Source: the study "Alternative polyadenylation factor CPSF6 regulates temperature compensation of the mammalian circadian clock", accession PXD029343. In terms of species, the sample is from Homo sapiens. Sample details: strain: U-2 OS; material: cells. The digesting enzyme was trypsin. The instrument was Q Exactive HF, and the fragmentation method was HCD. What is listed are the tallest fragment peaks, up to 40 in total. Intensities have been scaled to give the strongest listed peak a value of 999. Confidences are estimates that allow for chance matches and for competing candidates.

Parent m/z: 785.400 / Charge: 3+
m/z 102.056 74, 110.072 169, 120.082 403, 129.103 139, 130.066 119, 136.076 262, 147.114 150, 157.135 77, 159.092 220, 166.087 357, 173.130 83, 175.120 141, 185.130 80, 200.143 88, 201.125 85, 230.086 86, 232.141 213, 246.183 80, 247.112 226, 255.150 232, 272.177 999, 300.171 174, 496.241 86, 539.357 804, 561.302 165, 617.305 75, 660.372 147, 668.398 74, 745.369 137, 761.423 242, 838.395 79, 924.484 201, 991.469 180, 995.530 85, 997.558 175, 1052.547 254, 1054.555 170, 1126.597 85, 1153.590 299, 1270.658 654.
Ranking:
1. VM(+15.99)PPHIGDQPLTGAYTVTLDGR [almost certain, 99%]
Intensity explained: 35%
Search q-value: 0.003
Order taken from the database: V1-M2, P3-Q9, P10-L11, T18-D20
Marked peaks:
1153.590 → y11
136.076 → imm(Y)
1052.547 → y10
761.423 → y7
247.112 → b2
232.141 → y2
924.484 → y8
991.469 → b9
1054.555 → y20^2
110.072 → imm(H)
561.302 → y5
660.372 → y6
175.120 → y1
496.241 → b9^2
995.530 → y9
617.305 → internal PPHIGD